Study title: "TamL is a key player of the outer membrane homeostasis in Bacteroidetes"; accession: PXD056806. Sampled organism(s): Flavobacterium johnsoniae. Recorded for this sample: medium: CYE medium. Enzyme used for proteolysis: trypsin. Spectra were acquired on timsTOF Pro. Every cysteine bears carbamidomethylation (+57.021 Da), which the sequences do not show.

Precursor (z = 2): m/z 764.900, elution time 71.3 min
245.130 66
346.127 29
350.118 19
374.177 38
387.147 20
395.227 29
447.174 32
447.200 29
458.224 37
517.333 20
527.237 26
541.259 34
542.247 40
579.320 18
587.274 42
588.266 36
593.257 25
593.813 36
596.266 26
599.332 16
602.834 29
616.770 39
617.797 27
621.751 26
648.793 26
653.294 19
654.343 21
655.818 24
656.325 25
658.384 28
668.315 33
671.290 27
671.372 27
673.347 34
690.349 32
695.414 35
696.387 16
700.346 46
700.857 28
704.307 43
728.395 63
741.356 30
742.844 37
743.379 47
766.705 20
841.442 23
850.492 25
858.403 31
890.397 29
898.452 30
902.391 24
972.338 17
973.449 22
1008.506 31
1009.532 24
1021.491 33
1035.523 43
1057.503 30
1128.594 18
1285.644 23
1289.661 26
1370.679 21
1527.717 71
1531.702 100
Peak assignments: 395.227 y3, 671.372 y5, 728.395 y6, 593.813 y10++, 458.224 b4, 587.274 b5, 1021.491 b9, 654.343 y5-NH3, 671.290 b6-NH3
Plausible peptides:
- IQTDETIGYLFTK: very high, 99%
Mods: none
Calculated mass: 1527.7821 Da
Share of listed intensity explained: 16%
Protein: Hemoglobin (SAMN05444388_11229, A0A1M5TTD0)
Location: 22-34
Neutral mass: 1527.785 Da